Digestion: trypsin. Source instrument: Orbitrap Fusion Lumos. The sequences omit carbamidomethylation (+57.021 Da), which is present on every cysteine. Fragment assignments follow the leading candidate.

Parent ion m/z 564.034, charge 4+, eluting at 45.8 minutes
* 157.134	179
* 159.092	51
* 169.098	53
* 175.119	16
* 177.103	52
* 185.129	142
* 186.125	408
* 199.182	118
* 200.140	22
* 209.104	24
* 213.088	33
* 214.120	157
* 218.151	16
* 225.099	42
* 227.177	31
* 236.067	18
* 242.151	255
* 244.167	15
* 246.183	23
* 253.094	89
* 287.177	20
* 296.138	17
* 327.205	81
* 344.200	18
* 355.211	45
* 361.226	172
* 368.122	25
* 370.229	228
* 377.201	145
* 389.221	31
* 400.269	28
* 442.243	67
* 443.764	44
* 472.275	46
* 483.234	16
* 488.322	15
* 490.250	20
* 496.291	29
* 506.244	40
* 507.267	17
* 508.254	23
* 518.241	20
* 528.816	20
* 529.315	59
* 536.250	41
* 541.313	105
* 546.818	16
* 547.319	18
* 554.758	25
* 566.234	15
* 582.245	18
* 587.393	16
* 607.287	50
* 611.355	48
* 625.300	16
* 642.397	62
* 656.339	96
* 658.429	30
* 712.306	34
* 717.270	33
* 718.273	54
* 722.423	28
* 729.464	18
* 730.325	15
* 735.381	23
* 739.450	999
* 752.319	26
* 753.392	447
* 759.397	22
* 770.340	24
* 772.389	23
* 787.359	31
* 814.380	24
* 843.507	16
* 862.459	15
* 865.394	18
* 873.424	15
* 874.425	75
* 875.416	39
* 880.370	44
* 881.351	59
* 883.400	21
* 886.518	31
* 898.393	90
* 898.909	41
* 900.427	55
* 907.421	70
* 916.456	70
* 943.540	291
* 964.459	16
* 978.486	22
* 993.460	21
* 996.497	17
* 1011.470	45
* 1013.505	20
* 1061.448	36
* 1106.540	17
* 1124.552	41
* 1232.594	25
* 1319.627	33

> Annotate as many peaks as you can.
y2 +AK: 218.151
y3 +H: 355.211
y4 +S: 442.243
y5 +V: 541.313
y6 +D: 656.339
y7 +P: 753.392
y7++: 377.201
y8 +Y: 916.456
y11 +STQ: 1232.594
y12 +S: 1319.627
y15++ +GNH: 814.380
y16++ +W: 907.421
b2 +NV: 214.120
b3 +I: 327.205
y2-H2O: 200.140
y7-H2O: 735.381
y16-NH3++: 898.909
a2: 186.125
int SHA: 296.138
int PDVSH: 536.250
int PDVSHA: 607.287
immonium W: 159.092

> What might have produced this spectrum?
NVIIWGNHSSTQYPDVSHAK (confidence 99%)
Further peaks fit a co-eluting peptide: LATNAAVTVLR/2 at m/z 564.84, with y1 175.119, b2 185.129, y4 488.322, y5 587.393, y6 658.429, y7 729.464, y8 843.507